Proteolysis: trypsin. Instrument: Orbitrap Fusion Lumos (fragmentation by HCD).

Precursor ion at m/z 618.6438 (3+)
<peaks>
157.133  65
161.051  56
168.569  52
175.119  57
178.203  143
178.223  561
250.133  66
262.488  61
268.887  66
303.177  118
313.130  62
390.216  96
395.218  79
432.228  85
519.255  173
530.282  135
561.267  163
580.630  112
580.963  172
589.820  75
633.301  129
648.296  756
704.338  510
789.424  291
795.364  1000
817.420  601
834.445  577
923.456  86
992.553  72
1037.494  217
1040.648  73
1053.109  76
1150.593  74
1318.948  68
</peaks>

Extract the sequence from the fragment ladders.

Taking the precursor at m/z 618.6438 with its charge of 3+, we get a neutral mass of 1852.910 Da.

y series, read from the C-terminus, starting from water plus a proton (19.018):
y1 175.119: +156.101 = R
y2 303.177: +128.058 = Q
y4 561.267: +258.090 = perhaps E + E
y5 648.296: +87.029 = S
y6 795.364: +147.068 = F
y? 1037.494: +242.130 = a gap that may be E + L/I, or K + N (this step gives no order)
y? 1150.593: +113.099 = L/I
Last y -> MH+ (whole peptide): 703.32 = a gap that this step does not resolve

The b-ion series, read from the N-terminus, with a start of 1.007 (one proton):
b? 633.301: +632.294 = a gap that this step does not resolve
b? 704.338: +71.037 = A
b? 817.420: +113.082 = L/I

From these steps alone: <gap 632.294>AL<gap 242.130>FS<gap 258.090>QR. L is written for L/I.

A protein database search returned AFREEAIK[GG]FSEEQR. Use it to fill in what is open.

632.294 Da is AFREE, whose residues add up to 632.292.
242.130 Da is K[GG], whose residues add up to 242.138.
258.090 Da is EE, whose residues add up to 258.085.
Whole peptide: calculated 1852.907 Da, measured 1852.910.

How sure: confident
Peak assignments: y(6) (795.364); y(5) (648.296); b(7) (817.420); b(6) (704.338); a(7) (789.424); y(7) (1037.494); y(7)^2 (519.255); y(4) (561.267); b(8)^2 (530.282); b(5) (633.301); y(2) (303.177); int(K[GG]F) (390.216); y(8) (1150.593); y(1) (175.119)